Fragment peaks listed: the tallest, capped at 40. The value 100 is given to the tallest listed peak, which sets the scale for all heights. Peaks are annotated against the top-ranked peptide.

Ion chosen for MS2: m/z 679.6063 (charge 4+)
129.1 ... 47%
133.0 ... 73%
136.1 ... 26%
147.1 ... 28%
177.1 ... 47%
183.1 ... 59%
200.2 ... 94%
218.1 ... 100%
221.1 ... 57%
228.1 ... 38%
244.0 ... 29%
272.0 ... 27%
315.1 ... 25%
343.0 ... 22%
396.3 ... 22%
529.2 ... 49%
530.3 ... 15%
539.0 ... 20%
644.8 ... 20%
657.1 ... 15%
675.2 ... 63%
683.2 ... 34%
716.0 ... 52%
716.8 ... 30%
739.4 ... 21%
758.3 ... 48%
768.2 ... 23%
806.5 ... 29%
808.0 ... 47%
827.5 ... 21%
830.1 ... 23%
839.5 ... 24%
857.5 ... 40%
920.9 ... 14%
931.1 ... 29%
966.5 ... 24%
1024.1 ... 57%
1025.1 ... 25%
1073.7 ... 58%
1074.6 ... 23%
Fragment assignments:
218.1,y2
200.2,a2 or y2-H2O
675.2,parent-H2O(4+)
1073.7,y19(2+)
1024.1,y18(2+)
716.0,y19(3+)
529.2,y5
758.3,y7
129.1,y1-H2O
808.0,y14(2+)
857.5,y8
228.1,b2
683.2,y18(3+)
931.1,y16(2+)
806.5,y22(3+)
147.1,y1
136.1,Imm-Y
315.1,y3-H2O
966.5,y17(2+)
839.5,y8-H2O or b16-H2O(2+)
830.1,y23(3+)
768.2,y21(3+)
396.3,b4-H2O
739.4,y13(2+)
539.0,y14(3+)
644.8,y17(3+)
530.3,y5+i
920.9,b17-H2O(2+)
Match: QVAN(+0.98)GVVDAFVHTVEQYVTKPVDAK
Match confidence: 0.90
Other candidates: QVANGVVDAFVHTVEQYVTKPVDAK with an M+1 precursor 0.05
Calculated monoisotopic mass: 2714.3915 Da | Observed mass: 2714.396 Da | Residues the ladder does not order: Q1-V2, G5-V6, F10-V11, T13-Y17, T19-K20, P21-D23

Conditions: Proteolysis was carried out with trypsin. Run on Orbitrap Fusion, fragmented with HCD. Fragment m/z values are accurate only to about 0.5.